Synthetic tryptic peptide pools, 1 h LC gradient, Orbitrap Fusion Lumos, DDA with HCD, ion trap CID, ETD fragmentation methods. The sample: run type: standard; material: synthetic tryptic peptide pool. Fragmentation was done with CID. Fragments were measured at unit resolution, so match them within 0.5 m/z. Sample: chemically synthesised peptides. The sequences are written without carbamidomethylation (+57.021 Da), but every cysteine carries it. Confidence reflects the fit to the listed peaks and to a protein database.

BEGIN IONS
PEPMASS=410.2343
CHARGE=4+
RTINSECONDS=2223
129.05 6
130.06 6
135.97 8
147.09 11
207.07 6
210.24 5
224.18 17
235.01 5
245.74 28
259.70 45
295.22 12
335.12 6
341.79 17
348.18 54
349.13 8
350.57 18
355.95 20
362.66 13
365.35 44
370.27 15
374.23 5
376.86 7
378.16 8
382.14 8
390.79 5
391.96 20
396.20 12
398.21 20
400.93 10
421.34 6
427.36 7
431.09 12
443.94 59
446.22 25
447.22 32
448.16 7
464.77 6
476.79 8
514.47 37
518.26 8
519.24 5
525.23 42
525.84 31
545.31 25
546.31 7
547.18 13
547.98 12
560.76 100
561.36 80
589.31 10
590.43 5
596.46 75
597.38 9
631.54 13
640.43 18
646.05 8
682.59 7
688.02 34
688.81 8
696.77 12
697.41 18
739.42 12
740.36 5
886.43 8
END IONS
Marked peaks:
  129.05 y1-H2O
  130.06 y1-NH3
  135.97 imm Y
  147.09 y1
  259.70 b5²⁺
  295.22 b6²⁺
  341.79 y6²⁺
  348.18 b3
  350.57 y9³⁺
  365.35 b10³⁺
  370.27 y7²⁺
  376.86 b7²⁺
  398.21 b11³⁺ or y11³⁺
  431.09 y12³⁺
  443.94 y8²⁺
  446.22 y4
  447.22 b4
  448.16 b4 13C
  476.79 y13³⁺
  514.47 y14³⁺
  518.26 b5
  525.23 y9²⁺
  545.31 y5
  546.31 y5 13C
  547.18 b10²⁺
  560.76 y10²⁺
  589.31 b6
  590.43 b6 13C
  596.46 y11²⁺
  640.43 b12²⁺
  646.05 y12²⁺
  688.02 b13-H2O²⁺
  696.77 b13²⁺
  739.42 y7
  740.36 y7 13C
  886.43 y8
Proposed sequence: PLHVAAYFGHVSLVK
Posterior probability: 99%
Mods: none
Elemental formula: C79H120N20O18
Monoisotopic mass: 1636.9089 Da
Precursor error: -0.5 ppm
Cleavages seen: 14 of 14
Observed mass: 1636.908 Da
Peptide ends: one end was not made by the enzyme